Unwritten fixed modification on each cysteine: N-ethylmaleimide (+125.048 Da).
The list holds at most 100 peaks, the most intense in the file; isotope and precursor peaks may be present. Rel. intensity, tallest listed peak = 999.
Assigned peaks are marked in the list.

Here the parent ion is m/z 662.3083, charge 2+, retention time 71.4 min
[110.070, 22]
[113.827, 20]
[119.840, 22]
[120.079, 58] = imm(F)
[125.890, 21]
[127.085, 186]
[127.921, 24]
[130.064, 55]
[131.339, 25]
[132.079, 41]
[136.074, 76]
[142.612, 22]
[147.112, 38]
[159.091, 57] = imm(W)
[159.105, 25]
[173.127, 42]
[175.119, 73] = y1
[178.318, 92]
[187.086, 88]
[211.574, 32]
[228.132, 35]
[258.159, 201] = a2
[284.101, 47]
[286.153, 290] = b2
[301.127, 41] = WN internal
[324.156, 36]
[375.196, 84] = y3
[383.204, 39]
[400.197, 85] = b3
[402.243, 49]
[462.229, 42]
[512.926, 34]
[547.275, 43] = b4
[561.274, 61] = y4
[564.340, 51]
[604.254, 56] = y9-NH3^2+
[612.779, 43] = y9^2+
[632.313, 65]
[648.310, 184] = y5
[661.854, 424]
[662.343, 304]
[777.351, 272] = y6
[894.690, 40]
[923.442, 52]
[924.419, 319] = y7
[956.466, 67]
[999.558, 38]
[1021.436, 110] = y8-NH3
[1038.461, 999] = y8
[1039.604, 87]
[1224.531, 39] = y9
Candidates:
  VWNFESWAER, probability 99%
Modifications: none
Elemental formula: C62H82N16O17
Explained intensity: 57%
Residues whose order the peaks leave open: A8-E9

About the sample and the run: Organisms in this study: Yarrowia lipolytica and Rhodotorula toruloides. Sample details: strain: IFO0880; material: cells; method: label-free data-dependent acquisition, Orbitrap Fusion Lumos. Protease used: trypsin. The peptide ions were fragmented by HCD.